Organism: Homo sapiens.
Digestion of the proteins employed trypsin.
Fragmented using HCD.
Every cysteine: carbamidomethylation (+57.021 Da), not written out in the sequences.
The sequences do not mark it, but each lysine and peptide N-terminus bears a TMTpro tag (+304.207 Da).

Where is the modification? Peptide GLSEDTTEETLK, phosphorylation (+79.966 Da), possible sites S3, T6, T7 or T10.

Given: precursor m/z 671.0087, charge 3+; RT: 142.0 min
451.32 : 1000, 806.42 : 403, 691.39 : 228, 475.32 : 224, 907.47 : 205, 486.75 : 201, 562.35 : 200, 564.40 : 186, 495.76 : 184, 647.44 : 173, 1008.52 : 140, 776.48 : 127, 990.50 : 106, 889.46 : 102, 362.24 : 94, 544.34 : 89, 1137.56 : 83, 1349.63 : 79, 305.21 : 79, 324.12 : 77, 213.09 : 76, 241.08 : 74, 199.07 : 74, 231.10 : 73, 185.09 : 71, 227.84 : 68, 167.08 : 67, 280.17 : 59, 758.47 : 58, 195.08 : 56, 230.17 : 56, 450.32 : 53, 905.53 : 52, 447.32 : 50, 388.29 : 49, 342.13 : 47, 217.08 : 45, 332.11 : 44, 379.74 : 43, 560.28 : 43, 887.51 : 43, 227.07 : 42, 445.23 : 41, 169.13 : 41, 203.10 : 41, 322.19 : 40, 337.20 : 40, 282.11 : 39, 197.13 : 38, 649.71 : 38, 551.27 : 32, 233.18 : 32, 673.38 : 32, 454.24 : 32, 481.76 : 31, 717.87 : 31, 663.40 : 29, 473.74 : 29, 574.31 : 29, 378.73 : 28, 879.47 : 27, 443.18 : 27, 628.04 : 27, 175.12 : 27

The evidence from b7 at 1008.52 and b8 at 1137.56 fits T10 and not T7. Checked against b6 at 907.47, b7 at 1008.52 and b8 at 1137.56: T10 fits, no fit for T6. A modification at T10 accounts for b4 at 691.39, b5 at 806.42 and b6 at 907.47, whereas one at S3 does not. The peptide is GLSEDTTEET[Phospho]LK; the site is T10.

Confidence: 0.99
Interpreted peaks:
y1	451.32
y2	564.40
b1	362.24
b2	475.32
b3	562.35
b4	691.39
b5	806.42
b6	907.47
b7	1008.52
b8	1137.56
y3-H3PO4	647.44
y4-H3PO4	776.48
y5-H3PO4	905.53
b3-H2O	544.34
b4-H2O	673.38
b6-H2O	889.46
b7-H2O	990.50
b10-H3PO4	1349.63
a2	447.32
a4	663.40
a6	879.47
TT-H2O internal	185.09
SE-H2O internal	199.07
TT internal	203.10
TE-H2O internal	213.09
SE internal	217.08
TE internal	231.10
SED internal	332.11
intact tag	305.21